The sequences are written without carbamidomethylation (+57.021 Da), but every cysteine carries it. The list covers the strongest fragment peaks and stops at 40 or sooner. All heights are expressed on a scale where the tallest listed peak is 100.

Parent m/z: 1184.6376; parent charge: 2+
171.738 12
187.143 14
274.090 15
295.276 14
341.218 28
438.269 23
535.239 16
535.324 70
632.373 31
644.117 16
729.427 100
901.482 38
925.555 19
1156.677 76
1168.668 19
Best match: TLSSPSLQTDGIAATPVPPPPPPK (prob. 90%)
Modifications: none
Theoretical neutral mass: 2367.2686 Da
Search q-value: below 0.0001
Protein match: Dedicator of cytokinesis protein 5 (DOCK5, Q9H7D0)
Protein positions: 1800-1823
Neutral mass: 2367.261 Da
Marked peaks:
341.218  y3 +PPK
438.269  y4 +P
535.324  y5 +P
632.373  y6 +P
729.427  y7 +P
925.555  y9 +PV
1168.668  y12 +AAT
187.143  a2

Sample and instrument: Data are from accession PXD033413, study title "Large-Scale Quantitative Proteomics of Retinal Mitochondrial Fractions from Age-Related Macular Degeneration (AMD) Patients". Sampled organism(s): Homo sapiens. Sample details: material: retinal pigment epithelium, organelle-enriched fraction; clinical group: early AMD (Minnesota Grading System stage 2). Peptides were produced with trypsin as the protease. Analysis was carried out on Orbitrap Fusion Lumos.